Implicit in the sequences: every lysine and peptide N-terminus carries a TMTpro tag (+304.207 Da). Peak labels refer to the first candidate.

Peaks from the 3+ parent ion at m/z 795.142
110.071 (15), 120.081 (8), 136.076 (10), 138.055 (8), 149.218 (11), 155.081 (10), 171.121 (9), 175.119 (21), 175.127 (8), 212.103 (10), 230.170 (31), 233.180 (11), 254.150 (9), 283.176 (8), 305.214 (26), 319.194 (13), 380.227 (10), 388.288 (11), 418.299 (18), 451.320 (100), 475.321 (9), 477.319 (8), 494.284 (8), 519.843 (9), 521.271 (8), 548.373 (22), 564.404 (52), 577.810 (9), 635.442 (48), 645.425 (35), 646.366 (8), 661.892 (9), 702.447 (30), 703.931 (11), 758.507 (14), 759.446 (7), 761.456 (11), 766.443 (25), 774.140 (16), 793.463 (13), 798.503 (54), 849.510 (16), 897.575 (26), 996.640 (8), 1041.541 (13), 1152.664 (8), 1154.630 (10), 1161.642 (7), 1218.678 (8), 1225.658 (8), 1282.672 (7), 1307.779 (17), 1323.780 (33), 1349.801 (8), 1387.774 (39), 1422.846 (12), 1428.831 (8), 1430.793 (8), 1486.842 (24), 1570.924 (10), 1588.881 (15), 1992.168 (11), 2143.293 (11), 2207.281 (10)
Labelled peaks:
immonium Y	136.076
tag ion	305.214
y1	451.320
b4^2	519.843
y2	564.404
y3	635.442
b9^2	793.463
y4	798.503
y5	897.575
y6	996.640
b7	1387.774
b8	1486.842
What it could be:
1. KTVTAM[Dioxidation]DVVYALK | 0.85
Modifications: dioxidation on M6
Formula: C89[13C]21H186N18[15N]6O30S
Intensity explained: 38%
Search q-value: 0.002
Order taken from the database: K1-T4, A5-D7

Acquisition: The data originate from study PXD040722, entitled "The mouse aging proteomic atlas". Material from Mus musculus was analysed. Recorded for this sample: strain: C57BL/6J; genotype: wild type; mixed in run: ages 6, 15, 24 and 30 months. Proteins were digested with trypsin. These spectra were measured on Orbitrap Fusion Lumos.